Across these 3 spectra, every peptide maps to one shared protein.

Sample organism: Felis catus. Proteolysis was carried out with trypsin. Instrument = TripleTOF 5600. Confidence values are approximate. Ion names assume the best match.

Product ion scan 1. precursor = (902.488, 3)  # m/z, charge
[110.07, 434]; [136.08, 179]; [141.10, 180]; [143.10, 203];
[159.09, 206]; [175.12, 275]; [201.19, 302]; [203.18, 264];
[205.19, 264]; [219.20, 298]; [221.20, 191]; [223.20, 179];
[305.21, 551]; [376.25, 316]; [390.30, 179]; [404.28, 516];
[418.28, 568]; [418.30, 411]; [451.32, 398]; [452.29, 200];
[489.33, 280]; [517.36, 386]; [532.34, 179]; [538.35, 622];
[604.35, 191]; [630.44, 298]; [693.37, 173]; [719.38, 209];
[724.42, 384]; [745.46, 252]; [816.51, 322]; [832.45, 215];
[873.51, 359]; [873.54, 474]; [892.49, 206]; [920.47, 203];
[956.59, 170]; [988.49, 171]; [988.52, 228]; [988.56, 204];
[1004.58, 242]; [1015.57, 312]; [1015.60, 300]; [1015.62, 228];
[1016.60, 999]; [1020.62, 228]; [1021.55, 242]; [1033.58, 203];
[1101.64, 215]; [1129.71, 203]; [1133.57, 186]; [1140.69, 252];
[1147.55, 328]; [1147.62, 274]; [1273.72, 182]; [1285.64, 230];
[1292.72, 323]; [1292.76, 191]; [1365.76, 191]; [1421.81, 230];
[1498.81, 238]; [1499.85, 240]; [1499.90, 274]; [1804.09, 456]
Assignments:
mz,ion
451.32,y(1)
538.35,y(2)
724.42,y(3)
404.28,b(1)
517.36,b(2)
630.44,b(3)
745.46,b(4)
816.51,b(5)
873.54,b(6)
1020.62,b(7)
136.08,immonium Y
159.09,immonium W
Best match: (itraq8)-VLLDAGFTNELVQNYWSK(itraq8) (near certain, 99%)

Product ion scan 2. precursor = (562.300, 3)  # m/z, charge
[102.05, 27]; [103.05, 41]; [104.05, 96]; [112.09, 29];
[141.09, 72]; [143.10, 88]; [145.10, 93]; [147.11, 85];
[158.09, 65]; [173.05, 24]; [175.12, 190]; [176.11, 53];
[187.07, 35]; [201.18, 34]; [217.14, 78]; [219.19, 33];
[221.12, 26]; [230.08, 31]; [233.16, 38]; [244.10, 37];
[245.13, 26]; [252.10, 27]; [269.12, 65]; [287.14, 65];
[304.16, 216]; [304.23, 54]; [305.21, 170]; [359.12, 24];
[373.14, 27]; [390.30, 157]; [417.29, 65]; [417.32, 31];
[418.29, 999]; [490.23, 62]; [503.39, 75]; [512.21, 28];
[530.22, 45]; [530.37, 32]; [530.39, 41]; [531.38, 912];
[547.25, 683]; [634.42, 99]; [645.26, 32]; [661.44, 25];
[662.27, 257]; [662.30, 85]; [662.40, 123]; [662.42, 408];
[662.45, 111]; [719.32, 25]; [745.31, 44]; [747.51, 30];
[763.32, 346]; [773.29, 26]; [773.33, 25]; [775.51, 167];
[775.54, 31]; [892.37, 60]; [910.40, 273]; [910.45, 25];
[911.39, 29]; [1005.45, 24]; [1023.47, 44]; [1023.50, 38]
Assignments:
mz,ion
175.12,y(1)
304.16,y(2)
490.23,y(4)
547.25,y(5)
662.27,y(6)
763.32,y(7)
910.40,y(8)
1023.47,y(9)
418.29,b(1)
531.38,b(2)
662.42,b(3)
775.51,b(4)
158.09,y(1)-NH3
287.14,y(2)-NH3
530.22,y(5)-NH3
745.31,y(7)-H2O
892.37,y(8)-H2O
1005.45,y(9)-H2O
390.30,a(1)
503.39,a(2)
634.42,a(3)
747.51,a(4)
173.05,internal DG
187.07,internal GE
217.14,internal IM-CO
230.08,internal DGG
245.13,internal IM
102.05,immonium E
104.05,immonium M
112.09,immonium R-NH3
Best match: (itraq8)-IIMLFTDGGEER (near certain, 99%)

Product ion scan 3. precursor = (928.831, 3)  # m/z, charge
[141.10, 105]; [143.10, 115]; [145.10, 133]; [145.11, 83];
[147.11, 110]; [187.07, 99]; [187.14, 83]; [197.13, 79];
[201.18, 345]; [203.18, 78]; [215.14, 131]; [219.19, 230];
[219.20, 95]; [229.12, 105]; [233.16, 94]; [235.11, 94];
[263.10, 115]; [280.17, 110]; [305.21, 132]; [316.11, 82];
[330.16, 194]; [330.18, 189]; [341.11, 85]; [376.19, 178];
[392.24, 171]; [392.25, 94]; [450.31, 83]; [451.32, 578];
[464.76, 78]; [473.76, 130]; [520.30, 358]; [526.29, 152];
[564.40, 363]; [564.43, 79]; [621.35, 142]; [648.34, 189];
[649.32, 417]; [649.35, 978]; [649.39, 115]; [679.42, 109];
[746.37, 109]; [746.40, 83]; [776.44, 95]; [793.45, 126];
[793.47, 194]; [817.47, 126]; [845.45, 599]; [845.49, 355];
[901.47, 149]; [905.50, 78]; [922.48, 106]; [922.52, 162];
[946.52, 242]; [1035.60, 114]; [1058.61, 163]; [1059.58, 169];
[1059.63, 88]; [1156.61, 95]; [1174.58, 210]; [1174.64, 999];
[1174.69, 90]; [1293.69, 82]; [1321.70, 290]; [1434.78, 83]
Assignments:
mz,ion
451.32,y(1)
564.40,y(2)
679.42,y(3)
793.47,y(4)
922.52,y(5)
1035.60,y(6)
392.25,b(1)
520.30,b(2)
649.35,b(3)
746.40,b(4)
845.45,b(5)
946.52,b(6)
1059.58,b(7)
1174.64,b(8)
1321.70,b(9)
1434.78,b(10)
776.44,y(4)-NH3
905.50,y(5)-NH3
1156.61,b(8)-H2O
621.35,a(3)
817.47,a(5)
187.07,internal DA
187.14,internal TL-CO
197.13,internal PV
215.14,internal TL
229.12,internal LD
235.11,internal DF-CO
263.10,internal DF
376.19,internal LDF
305.21,cleaved tag
Best match: (itraq8)-SQEPVTLDFLDAELENDIK(itraq8) (near certain, 99%)

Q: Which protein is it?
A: VWFA domain-containing protein (CACNA2D1, A0ABI7YA92).

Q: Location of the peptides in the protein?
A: IIMLFTDGGEER (357-368), SQEPVTLDFLDAELENDIK (553-571), VLLDAGFTNELVQNYWSK (705-722).

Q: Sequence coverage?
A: Residue count: 49 covered of 1103 total (4%).